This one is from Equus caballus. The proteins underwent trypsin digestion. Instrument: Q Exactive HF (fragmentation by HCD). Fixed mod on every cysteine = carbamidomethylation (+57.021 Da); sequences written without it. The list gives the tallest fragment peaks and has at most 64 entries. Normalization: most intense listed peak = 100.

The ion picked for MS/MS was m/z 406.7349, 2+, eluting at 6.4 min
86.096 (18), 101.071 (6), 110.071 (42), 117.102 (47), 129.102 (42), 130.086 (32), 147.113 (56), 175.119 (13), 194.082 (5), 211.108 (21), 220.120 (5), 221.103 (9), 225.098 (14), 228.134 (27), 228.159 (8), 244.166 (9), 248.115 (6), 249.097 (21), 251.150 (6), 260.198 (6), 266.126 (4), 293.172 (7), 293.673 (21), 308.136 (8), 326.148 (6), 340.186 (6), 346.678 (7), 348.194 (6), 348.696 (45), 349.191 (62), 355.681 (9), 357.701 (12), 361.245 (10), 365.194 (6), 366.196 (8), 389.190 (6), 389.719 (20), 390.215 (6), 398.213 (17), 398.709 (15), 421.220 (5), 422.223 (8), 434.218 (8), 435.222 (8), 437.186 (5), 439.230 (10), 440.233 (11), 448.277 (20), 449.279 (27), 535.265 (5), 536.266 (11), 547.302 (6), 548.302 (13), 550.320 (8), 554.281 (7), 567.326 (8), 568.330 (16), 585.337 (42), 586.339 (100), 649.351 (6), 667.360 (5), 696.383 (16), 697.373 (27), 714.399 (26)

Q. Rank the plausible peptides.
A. VQHSTLK
Match confidence: almost certain

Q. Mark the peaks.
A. imm L/I = 86.096, imm Q = 101.071, imm H = 110.071, y1-H2O = 129.102, y1-NH3 = 130.086, y1 = 147.113, b2-NH3 = 211.108, b2 = 228.134, y2 = 260.198, y5++ = 293.172, internal HST-H2O = 308.136, internal HST = 326.148, y6-H2O++ = 348.194, y3 = 361.245, b3 = 365.194, b4-H2O = 434.218, internal HSTL = 439.230, y4 = 448.277, b5-H2O = 535.265, y5-H2O = 567.326, y5 = 585.337

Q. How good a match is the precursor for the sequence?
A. The mass error is +0.1 ppm, as the calculated m/z is 406.7349.